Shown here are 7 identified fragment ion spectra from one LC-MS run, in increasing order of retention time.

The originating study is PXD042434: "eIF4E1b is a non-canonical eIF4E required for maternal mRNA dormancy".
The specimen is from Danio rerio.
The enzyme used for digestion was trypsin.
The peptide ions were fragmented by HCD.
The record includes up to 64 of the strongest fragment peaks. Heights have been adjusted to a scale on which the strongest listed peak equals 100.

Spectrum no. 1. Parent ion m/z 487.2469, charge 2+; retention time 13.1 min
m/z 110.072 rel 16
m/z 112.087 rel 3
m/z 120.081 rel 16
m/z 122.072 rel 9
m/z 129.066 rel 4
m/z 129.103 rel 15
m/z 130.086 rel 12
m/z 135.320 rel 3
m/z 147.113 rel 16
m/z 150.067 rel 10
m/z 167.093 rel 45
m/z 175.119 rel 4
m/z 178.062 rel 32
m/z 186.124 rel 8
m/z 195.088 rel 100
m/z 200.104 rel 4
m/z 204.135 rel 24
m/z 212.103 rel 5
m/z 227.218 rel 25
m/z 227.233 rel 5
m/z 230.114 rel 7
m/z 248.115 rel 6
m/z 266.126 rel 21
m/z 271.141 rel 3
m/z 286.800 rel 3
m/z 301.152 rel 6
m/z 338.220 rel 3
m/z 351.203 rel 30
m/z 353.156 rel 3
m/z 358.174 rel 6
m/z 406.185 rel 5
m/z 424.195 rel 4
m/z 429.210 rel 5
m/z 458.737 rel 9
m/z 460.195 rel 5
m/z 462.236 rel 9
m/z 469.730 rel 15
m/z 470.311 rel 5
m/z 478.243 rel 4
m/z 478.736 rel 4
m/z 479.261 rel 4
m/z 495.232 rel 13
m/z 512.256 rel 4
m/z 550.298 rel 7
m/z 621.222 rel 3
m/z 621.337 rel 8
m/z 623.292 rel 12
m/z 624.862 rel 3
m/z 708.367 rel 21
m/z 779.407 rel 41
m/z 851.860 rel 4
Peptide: GHASAAQFGK (prob. 99%)
Calculated monoisotopic mass: 972.4777 Da
Protein match: NADH dehydrogenase [ubiquinone] 1 alpha subcomplex assembly factor 2 (ndufaf2, A9C3R5)
Taxon: Danio rerio
Order taken from the database: none
Fragment assignments:
- b(2), 195.088
- a(2), 167.093
- y(8), 779.407
- y(3), 351.203
- y(2), 204.135
- y(7), 708.367
- b(3), 266.126
- immonium F, 120.081
- y(1), 147.113
- immonium H, 110.072
- y(1)-18, 129.103
- b(6), 495.232
- y(1)-17, 130.086
- b(7), 623.292
- y(4)-17, 462.236
- y(9)^2, 458.737
- y(2)-18, 186.124
- y(6), 621.337
- internal ASA, 230.114
- y(5), 550.298
- internal SAAQ, 358.174
- internal ASAA, 301.152
- b(5)-18, 406.185
- internal ASA-18, 212.103
- internal AQ, 200.104
- precursor-18^2, 478.243
- precursor-17^2, 478.736
- b(5), 424.195
- y(4), 479.261
- b(4), 353.156
- internal AAQ, 271.141

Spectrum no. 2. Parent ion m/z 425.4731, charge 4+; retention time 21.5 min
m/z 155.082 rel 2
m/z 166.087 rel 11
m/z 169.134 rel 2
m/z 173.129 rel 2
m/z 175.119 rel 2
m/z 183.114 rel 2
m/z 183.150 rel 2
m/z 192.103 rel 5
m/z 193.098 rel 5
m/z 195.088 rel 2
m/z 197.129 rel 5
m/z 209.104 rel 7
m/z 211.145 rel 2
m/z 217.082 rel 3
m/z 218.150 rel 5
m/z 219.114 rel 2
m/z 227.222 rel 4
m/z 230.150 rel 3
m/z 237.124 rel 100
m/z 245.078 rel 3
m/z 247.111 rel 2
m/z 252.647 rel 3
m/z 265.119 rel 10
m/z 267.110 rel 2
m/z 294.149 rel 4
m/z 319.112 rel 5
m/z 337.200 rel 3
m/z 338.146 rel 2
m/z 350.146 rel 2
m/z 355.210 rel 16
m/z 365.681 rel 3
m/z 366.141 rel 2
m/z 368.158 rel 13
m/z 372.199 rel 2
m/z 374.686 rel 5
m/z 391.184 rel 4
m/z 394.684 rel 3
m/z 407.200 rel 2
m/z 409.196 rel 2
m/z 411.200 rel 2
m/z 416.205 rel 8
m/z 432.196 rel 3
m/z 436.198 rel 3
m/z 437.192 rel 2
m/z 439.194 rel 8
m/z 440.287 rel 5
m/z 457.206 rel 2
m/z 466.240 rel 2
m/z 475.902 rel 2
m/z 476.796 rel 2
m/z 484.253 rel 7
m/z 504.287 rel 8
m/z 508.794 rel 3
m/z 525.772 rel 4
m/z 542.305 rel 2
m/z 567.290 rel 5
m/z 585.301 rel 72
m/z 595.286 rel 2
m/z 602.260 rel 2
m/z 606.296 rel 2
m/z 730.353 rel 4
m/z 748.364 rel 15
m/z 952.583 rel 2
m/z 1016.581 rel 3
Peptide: VM[Oxidation]GNAGHPSSLKPIM[Oxidation]K (prob. 90%)
Calculated monoisotopic mass: 1697.8593 Da
Order taken from the database: V1-M2, G3-H7, P8-K12, P13-I14, M15-K16
Fragment assignments:
- y(4), 504.287
- y(4)-64, 440.287
- y(2), 294.149
- y(4)^2, 252.647
- y(9), 1016.581
- y(2)-64, 230.150
- y(9)^2, 508.794
- a(2), 219.114
- b(2)-64, 183.114
- y(9)-64^2, 476.796
- b(2), 247.111
- y(9)-64, 952.583

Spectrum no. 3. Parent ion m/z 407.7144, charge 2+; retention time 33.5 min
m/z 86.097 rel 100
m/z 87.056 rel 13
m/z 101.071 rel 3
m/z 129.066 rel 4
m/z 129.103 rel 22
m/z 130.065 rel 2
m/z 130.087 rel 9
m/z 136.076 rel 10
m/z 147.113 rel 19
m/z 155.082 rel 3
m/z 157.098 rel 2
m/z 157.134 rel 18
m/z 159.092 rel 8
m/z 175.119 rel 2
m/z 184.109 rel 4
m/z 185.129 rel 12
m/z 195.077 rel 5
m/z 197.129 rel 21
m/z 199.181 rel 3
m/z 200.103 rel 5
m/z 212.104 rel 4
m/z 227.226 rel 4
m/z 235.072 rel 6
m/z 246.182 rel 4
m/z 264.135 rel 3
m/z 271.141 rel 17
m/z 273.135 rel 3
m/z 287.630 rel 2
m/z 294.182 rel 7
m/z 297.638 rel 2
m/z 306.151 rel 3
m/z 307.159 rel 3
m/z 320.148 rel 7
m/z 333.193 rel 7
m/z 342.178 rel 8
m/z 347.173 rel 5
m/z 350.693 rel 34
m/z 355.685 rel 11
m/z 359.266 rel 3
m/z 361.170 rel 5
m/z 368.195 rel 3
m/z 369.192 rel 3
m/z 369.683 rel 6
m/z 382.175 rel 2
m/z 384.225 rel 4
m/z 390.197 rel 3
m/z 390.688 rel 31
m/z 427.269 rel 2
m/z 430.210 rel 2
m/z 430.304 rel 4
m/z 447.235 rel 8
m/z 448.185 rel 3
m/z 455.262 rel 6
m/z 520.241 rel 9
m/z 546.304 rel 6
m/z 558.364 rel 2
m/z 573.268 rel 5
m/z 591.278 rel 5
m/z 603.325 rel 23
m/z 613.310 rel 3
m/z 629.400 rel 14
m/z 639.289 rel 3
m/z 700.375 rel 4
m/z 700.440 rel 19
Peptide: NPGVNWK (prob. 99%)
Calculated monoisotopic mass: 813.4133 Da
Protein match: Exportin-2 (cse1l, Q7SZC2)
Taxon: Danio rerio
Order taken from the database: none
Fragment assignments:
- y(6)^2, 350.693
- y(5), 603.325
- y(1)-18, 129.103
- y(1), 147.113
- internal GVN, 271.141
- a(1), 87.056
- y(1)-17, 130.087
- y(6)-17^2, 342.178
- immonium W, 159.092
- y(3), 447.235
- y(2), 333.193
- y(4), 546.304
- b(2)-17, 195.077
- b(2), 212.104
- a(2), 184.109
- y(6), 700.375
- b(4), 368.195
- y(3)-17, 430.210

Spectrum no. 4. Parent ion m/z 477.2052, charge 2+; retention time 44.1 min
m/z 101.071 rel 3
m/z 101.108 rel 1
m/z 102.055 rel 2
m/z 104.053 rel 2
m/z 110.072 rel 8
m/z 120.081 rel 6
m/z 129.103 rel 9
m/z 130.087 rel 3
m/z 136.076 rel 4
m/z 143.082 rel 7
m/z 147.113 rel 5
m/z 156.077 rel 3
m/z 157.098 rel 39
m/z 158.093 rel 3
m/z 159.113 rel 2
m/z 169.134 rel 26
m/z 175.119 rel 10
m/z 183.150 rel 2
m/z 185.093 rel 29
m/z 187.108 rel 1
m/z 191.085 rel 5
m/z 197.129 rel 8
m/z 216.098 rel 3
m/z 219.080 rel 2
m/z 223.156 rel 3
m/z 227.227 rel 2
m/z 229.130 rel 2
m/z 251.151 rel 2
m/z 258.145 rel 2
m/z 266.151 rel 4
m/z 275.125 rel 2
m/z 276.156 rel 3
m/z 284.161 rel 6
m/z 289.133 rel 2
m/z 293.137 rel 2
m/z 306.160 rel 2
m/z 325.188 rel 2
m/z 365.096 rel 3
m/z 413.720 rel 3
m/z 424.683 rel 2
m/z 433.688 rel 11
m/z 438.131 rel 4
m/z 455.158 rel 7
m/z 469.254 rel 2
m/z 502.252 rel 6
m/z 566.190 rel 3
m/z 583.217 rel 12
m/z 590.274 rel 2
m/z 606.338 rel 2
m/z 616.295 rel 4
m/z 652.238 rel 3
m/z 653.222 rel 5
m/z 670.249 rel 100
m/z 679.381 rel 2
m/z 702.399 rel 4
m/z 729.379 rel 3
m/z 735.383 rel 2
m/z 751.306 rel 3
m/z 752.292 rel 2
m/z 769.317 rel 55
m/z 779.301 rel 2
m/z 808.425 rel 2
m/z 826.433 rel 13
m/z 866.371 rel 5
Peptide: SPVSQC[+45.9877]MR (prob. 90%)
Fragment assignments:
- y(5), 670.249
- y(6), 769.317
- a(2), 157.098
- b(2), 185.093
- internal PV-28, 169.134
- y(4), 583.217
- y(7)^2, 433.688
- y(1), 175.119
- internal PV, 197.129
- y(3), 455.158
- b(3), 284.161
- y(5)-17, 653.222
- y(7), 866.371
- b(3)-18, 266.151
- y(3)-17, 438.131
- y(4)-17, 566.190
- y(5)-18, 652.238
- internal SQ, 216.098
- internal SQC[+45.9877], 365.096
- y(1)-17, 158.093
- immonium Q, 101.071
- y(6)-18, 751.306
- immonium M, 104.053
- y(2)-17, 289.133
- y(2), 306.160
- y(7)-18^2, 424.683
- internal VS-28, 159.113
- y(6)-17, 752.292
- internal VS, 187.108

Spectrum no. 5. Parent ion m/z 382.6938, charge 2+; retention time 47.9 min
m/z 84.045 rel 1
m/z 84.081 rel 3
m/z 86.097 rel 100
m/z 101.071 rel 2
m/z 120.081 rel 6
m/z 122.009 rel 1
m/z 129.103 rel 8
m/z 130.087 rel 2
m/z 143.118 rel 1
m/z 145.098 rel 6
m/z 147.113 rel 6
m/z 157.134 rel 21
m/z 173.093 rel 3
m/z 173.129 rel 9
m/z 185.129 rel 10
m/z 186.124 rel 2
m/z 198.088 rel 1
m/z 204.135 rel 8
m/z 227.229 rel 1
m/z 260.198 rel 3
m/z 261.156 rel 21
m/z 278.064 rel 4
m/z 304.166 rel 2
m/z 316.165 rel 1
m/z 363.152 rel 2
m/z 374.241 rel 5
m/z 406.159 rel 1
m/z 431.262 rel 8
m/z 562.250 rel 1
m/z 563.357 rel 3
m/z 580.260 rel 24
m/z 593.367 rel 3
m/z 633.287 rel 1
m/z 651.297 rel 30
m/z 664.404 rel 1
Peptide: IAC[+45.9877]GLGGK (prob. 90%)
Protein match: Importin-5 (kpnb3, B8JHR9)
Taxon: Danio rerio
Fragment assignments:
- immonium L/I, 86.097
- y(7), 651.297
- y(6), 580.260
- a(2), 157.134
- y(3), 261.156
- b(2), 185.129
- y(1)-18, 129.103
- y(5), 431.262
- y(2), 204.135
- y(1), 147.113
- y(4), 374.241
- internal AC[+45.9877]G, 278.064
- immonium K-17, 84.081
- y(1)-17, 130.087
- y(2)-18, 186.124

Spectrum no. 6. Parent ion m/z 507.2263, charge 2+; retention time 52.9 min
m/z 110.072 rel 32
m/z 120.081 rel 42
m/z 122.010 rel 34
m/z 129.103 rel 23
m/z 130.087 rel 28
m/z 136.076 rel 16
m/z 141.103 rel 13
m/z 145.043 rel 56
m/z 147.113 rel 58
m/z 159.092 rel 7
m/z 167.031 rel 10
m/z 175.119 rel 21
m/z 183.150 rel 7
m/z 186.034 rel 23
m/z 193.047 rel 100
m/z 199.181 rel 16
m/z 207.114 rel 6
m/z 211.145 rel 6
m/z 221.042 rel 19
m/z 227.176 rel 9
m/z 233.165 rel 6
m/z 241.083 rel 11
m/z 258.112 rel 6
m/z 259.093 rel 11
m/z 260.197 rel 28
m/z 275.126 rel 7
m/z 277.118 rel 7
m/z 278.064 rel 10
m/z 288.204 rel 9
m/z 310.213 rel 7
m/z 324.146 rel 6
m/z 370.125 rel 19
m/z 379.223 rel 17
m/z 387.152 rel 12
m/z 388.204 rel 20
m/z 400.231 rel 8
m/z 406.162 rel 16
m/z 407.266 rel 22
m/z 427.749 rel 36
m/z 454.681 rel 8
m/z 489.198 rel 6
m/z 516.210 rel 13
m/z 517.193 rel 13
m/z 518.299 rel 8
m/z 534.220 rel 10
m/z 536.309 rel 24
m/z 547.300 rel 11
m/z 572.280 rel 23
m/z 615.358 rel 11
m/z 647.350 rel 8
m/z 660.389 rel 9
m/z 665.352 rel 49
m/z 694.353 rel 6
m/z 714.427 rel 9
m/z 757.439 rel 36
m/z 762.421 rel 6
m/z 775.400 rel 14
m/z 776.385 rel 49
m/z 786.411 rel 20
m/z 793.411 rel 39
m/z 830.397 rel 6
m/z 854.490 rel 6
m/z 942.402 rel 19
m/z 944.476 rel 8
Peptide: AC[+45.9877]QEEFIK (prob. 90%)
Protein match: Fructose-bisphosphate aldolase (aldoaa, Q803Q7)
Taxon: Danio rerio
Fragment assignments:
- a(2), 193.047
- y(1), 147.113
- y(6)-17, 776.385
- y(5), 665.352
- immonium F, 120.081
- y(6), 793.411
- y(1)-17, 130.087
- y(2), 260.197
- y(4), 536.309
- y(1)-18, 129.103
- y(3), 407.266
- y(6)-18^2, 388.204
- y(7), 942.402
- b(2), 221.042
- internal EEF, 406.162
- y(6)-18, 775.400
- internal QEE, 387.152
- internal EE-18, 241.083
- internal EE, 259.093
- internal C[+45.9877]Q, 278.064
- internal QEEF, 534.220
- y(4)-18, 518.299
- internal EF, 277.118
- internal QE, 258.112
Further peaks fit a co-eluting peptide: ASPPLFPQR, charge 2, m/z 506.78; its peaks: y(1) 175.119, y(3) 400.231, y(4) 547.300, y(5) 660.389, y(6) 757.439, y(7) 854.490

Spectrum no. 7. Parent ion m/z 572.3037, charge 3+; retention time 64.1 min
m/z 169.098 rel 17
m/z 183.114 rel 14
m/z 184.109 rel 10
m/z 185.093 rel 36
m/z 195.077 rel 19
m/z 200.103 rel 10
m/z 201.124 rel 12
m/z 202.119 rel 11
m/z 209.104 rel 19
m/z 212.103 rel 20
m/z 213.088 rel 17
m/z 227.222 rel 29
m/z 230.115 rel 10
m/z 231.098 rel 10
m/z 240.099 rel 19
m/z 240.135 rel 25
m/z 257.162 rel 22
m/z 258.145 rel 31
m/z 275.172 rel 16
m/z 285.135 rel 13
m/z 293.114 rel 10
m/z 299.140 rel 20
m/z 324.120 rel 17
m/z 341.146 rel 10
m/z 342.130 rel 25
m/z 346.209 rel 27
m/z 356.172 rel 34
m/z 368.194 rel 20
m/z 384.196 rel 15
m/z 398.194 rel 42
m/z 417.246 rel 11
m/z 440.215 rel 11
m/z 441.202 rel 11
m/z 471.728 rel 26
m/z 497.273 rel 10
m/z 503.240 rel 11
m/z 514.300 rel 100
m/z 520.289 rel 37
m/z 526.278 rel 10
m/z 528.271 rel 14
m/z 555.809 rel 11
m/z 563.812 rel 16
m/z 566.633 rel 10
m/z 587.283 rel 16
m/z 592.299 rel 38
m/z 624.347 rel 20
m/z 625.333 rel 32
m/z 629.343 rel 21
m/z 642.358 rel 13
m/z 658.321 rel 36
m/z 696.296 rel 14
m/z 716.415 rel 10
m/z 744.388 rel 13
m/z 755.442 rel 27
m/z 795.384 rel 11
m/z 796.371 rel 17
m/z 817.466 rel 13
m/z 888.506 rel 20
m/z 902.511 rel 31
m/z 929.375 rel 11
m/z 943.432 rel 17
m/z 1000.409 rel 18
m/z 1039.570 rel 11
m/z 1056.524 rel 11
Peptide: QTEVFAHFIQPAAQK (prob. 99%)
Calculated monoisotopic mass: 1713.8839 Da
Protein match: SWI/SNF-related matrix-associated actin-dependent regulator of chromatin subfamily A member 5 (smarca5, B8A552)
Taxon: Danio rerio
Order taken from the database: Q1-T2, E3-V4, Q14-K15
Fragment assignments:
- y(5), 514.300
- b(7)-18^2, 398.194
- b(10)-18^2, 592.299
- y(9)^2, 520.289
- b(6)-18, 658.321
- internal FAH, 356.172
- y(6)-17, 625.333
- y(2)-17, 258.145
- y(8), 902.511
- y(7), 755.442
- y(3), 346.209
- b(8)-18^2, 471.728
- internal PAA, 240.135
- b(3)-17, 342.130
- y(2)-18, 257.162
- y(11)^2, 629.343
- b(2)-18, 212.103
- internal QPAA, 368.194
- internal AH, 209.104
- b(8)-17, 943.432
- b(2)-17, 213.088
- b(7)-17, 796.371
- internal PA, 169.098
- b(5)-18, 587.283
- y(2), 275.172
- b(9)-18^2, 528.271
- y(6), 642.358
- internal HF, 285.135
- b(7)-18, 795.384
- b(4)-18, 440.215
- internal FAHF, 503.240
- y(4), 417.246
- y(10)^2, 555.809
- b(9)-17, 1056.524
- y(9), 1039.570
- b(4)-17, 441.202
- a(2), 202.119
- internal AQ, 200.103
- internal HFIQ, 526.278
- b(3)-18, 341.146
- y(5)-17, 497.273
- b(2), 230.115
- precursor-17^3, 566.633
- internal TE, 231.098